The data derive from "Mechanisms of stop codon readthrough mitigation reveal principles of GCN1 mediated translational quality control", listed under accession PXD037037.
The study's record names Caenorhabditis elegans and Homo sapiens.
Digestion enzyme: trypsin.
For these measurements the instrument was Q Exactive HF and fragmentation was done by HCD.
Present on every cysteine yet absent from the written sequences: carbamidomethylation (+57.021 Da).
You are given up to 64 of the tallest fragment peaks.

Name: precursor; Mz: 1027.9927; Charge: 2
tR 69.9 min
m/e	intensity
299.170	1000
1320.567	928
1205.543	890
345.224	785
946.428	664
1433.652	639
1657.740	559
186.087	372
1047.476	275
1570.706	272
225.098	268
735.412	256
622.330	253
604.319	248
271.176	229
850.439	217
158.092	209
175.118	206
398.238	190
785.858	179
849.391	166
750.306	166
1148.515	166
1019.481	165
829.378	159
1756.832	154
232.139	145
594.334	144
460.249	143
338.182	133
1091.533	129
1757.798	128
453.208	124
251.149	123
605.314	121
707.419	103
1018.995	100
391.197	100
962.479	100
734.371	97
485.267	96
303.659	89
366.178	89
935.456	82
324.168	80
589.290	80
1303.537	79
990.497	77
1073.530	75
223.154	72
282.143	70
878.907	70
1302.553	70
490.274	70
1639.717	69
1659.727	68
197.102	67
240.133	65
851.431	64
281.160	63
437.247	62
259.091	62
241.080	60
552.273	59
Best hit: not identified
Measured neutral mass: 2053.971 Da